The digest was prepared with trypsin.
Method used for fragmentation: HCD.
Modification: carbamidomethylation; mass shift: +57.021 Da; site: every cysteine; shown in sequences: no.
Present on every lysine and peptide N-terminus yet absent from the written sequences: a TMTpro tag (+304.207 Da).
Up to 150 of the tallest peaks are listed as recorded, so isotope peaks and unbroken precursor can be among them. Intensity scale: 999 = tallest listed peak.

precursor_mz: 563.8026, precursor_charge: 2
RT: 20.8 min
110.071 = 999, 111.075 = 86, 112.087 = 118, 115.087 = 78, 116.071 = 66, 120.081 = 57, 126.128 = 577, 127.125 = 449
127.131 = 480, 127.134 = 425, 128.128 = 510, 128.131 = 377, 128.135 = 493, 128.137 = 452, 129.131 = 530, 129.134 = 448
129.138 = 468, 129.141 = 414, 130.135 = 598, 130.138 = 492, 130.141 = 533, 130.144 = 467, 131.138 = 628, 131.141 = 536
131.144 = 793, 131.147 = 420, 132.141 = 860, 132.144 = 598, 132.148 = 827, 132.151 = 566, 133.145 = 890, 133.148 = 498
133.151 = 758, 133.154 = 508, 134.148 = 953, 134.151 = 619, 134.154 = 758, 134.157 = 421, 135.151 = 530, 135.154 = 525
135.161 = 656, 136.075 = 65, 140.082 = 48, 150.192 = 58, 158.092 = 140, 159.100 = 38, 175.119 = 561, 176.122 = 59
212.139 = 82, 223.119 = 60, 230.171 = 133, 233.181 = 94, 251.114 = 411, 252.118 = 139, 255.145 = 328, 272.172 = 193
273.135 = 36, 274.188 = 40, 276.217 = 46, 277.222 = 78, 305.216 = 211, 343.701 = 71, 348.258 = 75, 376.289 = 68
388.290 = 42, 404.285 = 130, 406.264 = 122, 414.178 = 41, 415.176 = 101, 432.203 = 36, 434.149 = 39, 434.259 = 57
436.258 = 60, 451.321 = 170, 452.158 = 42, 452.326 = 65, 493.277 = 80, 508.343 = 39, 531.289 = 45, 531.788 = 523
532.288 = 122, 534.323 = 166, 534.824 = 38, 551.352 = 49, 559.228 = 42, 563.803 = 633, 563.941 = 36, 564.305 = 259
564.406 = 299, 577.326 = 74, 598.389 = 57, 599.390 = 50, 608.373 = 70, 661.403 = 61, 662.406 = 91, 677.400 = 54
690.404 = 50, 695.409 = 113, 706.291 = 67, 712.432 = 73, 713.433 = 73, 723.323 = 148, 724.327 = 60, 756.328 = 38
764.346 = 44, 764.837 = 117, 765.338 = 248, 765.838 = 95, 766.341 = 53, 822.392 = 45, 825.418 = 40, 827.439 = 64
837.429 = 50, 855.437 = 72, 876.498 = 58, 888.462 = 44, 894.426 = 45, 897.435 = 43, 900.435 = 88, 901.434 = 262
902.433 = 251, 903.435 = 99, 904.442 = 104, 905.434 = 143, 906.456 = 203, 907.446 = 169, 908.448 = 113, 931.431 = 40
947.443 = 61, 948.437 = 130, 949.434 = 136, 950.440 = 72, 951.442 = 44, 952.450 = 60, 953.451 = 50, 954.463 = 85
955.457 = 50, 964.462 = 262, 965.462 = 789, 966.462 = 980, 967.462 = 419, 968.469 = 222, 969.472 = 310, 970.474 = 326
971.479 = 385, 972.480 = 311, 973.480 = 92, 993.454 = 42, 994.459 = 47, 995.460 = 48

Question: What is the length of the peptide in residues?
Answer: Residue count: 7.

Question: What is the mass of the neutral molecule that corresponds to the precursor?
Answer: In daltons, 1125.591, from (m/z − 1.00728) × 2.

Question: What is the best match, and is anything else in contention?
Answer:
1. VFGSCPR: 99%

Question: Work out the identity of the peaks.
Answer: {"112.09": "imm R-NH3", "120.08": "imm F", "126.13": "tag reporter", "127.13": "tag reporter", "127.13": "tag reporter", "127.13": "tag reporter", "128.13": "tag reporter", "128.13": "tag reporter", "128.14": "tag reporter", "128.14": "tag reporter", "129.13": "tag reporter", "129.13": "tag reporter", "129.14": "tag reporter", "129.14": "tag reporter", "130.14": "tag reporter", "130.14": "tag reporter", "130.14": "tag reporter", "130.14": "tag reporter", "131.14": "tag reporter", "131.14": "tag reporter", "131.14": "tag reporter", "131.15": "tag reporter", "132.14": "tag reporter", "132.14": "tag reporter", "132.15": "tag reporter", "132.15": "tag reporter", "133.15": "tag reporter", "133.15": "tag reporter", "133.15": "tag reporter", "133.15": "tag reporter", "134.15": "tag reporter", "134.15": "tag reporter", "134.15": "tag reporter", "134.16": "tag reporter", "135.15": "tag reporter", "135.15": "tag reporter", "135.16": "tag reporter", "158.09": "y1-NH3", "175.12": "y1", "176.12": "y1+i", "251.11": "y4-H2O²⁺", "255.15": "y2-NH3", "272.17": "y2", "305.22": "tag ion", "376.29": "a1", "404.29": "b1", "415.18": "y3-NH3", "432.20": "y3", "452.16": "int FGSC", "551.35": "b2", "559.23": "y5-NH3", "563.80": "precursor²⁺", "564.31": "precursor²⁺+i", "608.37": "b3", "677.40": "b4-H2O", "695.41": "b4", "706.29": "y6-NH3", "723.32": "y6", "724.33": "y6+i", "827.44": "a5", "837.43": "b5-H2O", "855.44": "b5"}

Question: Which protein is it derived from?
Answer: Proteasome assembly chaperone 1 (PSMG1, O95456), residues 153 to 159.

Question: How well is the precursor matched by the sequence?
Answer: -1.7 ppm, based on a calculated m/z of 563.8036.